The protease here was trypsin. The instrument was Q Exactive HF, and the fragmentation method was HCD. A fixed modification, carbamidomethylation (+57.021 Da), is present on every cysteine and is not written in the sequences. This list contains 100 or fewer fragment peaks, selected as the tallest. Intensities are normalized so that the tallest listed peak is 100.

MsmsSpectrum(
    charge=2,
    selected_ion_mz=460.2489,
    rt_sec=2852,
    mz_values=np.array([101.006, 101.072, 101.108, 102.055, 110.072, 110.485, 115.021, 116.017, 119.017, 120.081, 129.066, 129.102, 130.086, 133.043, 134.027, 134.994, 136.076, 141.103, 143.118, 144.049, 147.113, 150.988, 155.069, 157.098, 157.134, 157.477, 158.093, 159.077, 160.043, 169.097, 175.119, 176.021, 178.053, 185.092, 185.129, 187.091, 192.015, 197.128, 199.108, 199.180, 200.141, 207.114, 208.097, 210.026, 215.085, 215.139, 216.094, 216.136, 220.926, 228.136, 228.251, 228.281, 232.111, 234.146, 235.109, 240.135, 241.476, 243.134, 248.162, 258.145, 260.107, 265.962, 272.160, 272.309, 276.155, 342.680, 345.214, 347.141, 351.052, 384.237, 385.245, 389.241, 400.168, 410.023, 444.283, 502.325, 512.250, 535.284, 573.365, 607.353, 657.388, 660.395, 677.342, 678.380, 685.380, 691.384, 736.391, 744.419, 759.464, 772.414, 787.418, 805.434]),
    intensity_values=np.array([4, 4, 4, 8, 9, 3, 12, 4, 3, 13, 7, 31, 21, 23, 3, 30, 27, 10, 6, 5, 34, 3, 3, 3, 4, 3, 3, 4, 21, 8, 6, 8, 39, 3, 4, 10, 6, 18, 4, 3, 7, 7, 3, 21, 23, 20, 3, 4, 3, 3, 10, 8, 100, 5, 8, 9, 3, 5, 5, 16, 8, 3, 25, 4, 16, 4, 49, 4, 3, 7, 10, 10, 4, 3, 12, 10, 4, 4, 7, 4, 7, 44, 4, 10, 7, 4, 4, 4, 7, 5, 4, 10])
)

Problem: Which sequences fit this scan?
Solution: CVSALIEK
Certainty: high
Not ruled out: n/a

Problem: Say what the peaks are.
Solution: imm(K) 101.108 | imm(E) 102.055 | y1-H2O 129.102 | y1-NH3 130.086 | a1 133.043 | y1 147.113 | a2 232.111 | y2-H2O 258.145 | b2 260.107 | internal SAL 272.160 | y2 276.155 | b3 347.141 | internal SALI 385.245 | y3 389.241 | b4-H2O 400.168 | y4 502.325 | y5 573.365 | y6 660.395 | y7 759.464

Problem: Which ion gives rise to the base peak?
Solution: m/z 232.111 is labelled a2, which refers to the first 2 residues (CV), charge 1+, minus CO.

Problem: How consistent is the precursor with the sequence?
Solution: Theory gives m/z 460.2495; the error is then -1.3 ppm.

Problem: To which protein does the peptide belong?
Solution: Acetyl-CoA carboxylase-like isoform X1 (LOC112461509, A0A6J1QPR7, Temnothorax curvispinosus), residues 1030 to 1037 (not unique: other genes encoding it, 2).